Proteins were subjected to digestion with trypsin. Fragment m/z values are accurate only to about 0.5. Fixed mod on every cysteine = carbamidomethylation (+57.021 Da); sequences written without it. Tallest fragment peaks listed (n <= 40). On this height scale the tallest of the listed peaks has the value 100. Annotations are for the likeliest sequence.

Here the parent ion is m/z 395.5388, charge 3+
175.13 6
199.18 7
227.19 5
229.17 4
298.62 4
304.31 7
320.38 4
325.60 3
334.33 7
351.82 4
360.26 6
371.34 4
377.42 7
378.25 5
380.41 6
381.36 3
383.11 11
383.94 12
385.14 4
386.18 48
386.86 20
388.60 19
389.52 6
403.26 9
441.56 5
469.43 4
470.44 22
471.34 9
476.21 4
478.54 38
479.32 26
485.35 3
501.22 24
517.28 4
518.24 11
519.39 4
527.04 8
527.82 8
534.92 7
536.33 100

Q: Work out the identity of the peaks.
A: 175.13 -> y1 | 229.17 -> b2 | 304.31 -> y2 | 386.18 -> y3-NH3 | 403.26 -> y3 | 478.54 -> y8++ | 501.22 -> y4-NH3 | 518.24 -> y4 | 519.39 -> y4 iso1 | 536.33 -> y9++

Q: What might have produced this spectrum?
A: IDRPNADVER
Match probability: 99%

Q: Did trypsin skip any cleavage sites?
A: None.